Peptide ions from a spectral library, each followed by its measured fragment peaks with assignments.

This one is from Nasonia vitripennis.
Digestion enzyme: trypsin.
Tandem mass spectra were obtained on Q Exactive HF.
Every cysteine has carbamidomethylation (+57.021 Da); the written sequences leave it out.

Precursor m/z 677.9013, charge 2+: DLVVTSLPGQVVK
120.081 5
129.102 9 y_1-H2O
130.086 5 y_1-NH3
136.076 13
147.113 10 y_1
157.060 5
171.149 9 int. VV-CO
185.055 5
199.143 6 int. VV
201.123 56 a_2
202.082 24
229.118 100 b_2
246.180 4 y_2
283.135 9
283.166 5
328.186 76 b_3
382.207 12 int. PGQV
389.239 5
411.222 4
427.252 10 b_4
481.273 8 int. PGQVV
488.305 5
498.253 5
510.288 5 b_5-H2O
627.381 85 y_6
667.329 5
716.418 5
740.466 17 y_7
764.422 4
780.409 5
824.407 5
827.497 30 y_8
902.489 8
903.508 4
928.544 64 y_9
989.527 10
1027.612 50 y_10
1094.524 6
1126.688 6 y_11
1152.583 5
Confidence: 0.99

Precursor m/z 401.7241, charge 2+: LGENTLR
70.066 22
72.081 18
84.045 5 imm. E-H2O
84.081 19
86.097 100 imm. L/I
87.056 3 imm. N
88.039 3
102.055 6 imm. E
105.066 4
110.071 7
112.087 3 imm. R-NH3
120.080 7
129.102 22
130.086 7
136.075 19
143.117 7 a_2
147.112 9
171.112 12 b_2
171.148 3
175.119 28 y_1
183.112 3
186.123 7
187.107 3
187.143 4
200.139 4
244.164 3
249.159 3
272.170 5
288.203 4 y_2
389.251 4 y_3
392.718 5 precursor-H2O 2+
393.669 3
413.693 3
418.993 3
503.291 9 y_4
527.327 4
561.361 3
591.326 3
632.338 6 y_5
689.356 13 y_6
Confidence: 0.99

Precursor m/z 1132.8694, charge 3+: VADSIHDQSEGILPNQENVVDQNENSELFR
322.186 7 y_2
340.160 12 int. PNQ
435.270 9 y_3
469.204 13 int. PNQE
566.216 5
583.245 10 int. PNQEN
623.312 5 b_6
651.342 6 y_5
665.287 7
682.313 17 int. PNQENV
738.337 6 b_7
765.385 10 y_6
781.381 6
866.396 10 b_8
880.414 6
894.434 10 y_7
896.412 6
953.430 6 b_9
1007.958 11 y_17-NH3 2+
1008.466 29 y_8
1016.469 29 y_17 2+
1064.470 6 b_10-H2O
1073.014 11 y_18 2+
1082.473 13 b_10
1119.506 7 y_9-NH3
1136.531 21 y_9
1139.495 25 b_11
1224.580 9 a_12
1234.543 9
1251.556 57 y_10
1252.570 89 b_12
1333.598 5 y_11-NH3
1337.663 5 a_13
1347.644 6 b_13-H2O
1350.624 52 y_11
1365.660 100 b_13
1449.693 11 y_12
1563.738 16 y_13
1692.776 9 y_14
2031.941 12 y_17
Confidence: 0.99

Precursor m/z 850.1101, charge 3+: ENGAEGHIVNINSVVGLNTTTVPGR
175.119 19 y_1
228.131 12
329.192 86 y_3
428.257 13 y_4
529.309 16 y_5
630.357 24 y_6
638.304 29
650.795 12
659.312 27 b_13-H2O 2+
668.317 18 b_13 2+
668.809 11
731.405 30 y_7
828.408 11
833.377 11
845.446 52 y_8
878.435 12
897.463 12
907.423 18 b_9
958.525 16 y_9
986.508 18
987.489 11
998.526 15 y_10-NH3
1003.449 11 b_10-H2O
1015.552 100 y_10
1021.474 17 b_10
1064.481 11
1065.506 11
1085.534 11
1097.606 14 y_11-NH3
1114.621 59 y_11
1116.603 14
1134.551 18 b_11
1135.540 10
1158.551 13
1204.594 13
1211.567 13
1215.623 11
1248.570 10
1434.673 12
1534.728 11
Confidence: 0.99